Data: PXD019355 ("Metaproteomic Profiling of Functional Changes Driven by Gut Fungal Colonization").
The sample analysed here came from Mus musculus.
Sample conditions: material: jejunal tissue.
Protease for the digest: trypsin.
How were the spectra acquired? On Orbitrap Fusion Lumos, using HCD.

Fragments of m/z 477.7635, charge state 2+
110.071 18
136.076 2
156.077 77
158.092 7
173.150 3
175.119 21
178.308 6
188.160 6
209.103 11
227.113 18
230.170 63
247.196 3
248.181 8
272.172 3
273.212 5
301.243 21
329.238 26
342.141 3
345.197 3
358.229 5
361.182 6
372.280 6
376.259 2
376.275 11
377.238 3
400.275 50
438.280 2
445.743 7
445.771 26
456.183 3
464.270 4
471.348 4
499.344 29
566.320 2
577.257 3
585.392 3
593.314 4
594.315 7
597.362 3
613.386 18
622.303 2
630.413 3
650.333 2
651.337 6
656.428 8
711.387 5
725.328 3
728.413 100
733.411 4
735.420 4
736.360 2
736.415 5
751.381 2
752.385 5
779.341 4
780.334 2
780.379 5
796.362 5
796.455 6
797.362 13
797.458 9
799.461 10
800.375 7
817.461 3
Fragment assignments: 110.071 immonium H; 156.077 y1; 209.103 y2-H2O; 227.113 y2; 230.170 cleaved tag; 301.243 a1; 329.238 b1; 342.141 y3; 372.280 a2; 400.275 b2; 456.183 y4; 471.348 a3; 499.344 b3; 585.392 a4; 613.386 b4; 711.387 b5-NH3; 728.413 b5
Hits: {"[TMT6plex]-VAVNDAH": 0.99}
Formula: C38[13C]4H68N11[15N]O13
Calculated mass: 953.5133 Da
Precursor error: -0.9 ppm
Bonds covered: 6 of 6
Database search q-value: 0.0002
From protein: Galectin-3 (Lgals3, P16110)
Location: 225-231
Taxon: Mus musculus
Observed mass: 953.512 Da
Order not fixed by the main ion series: none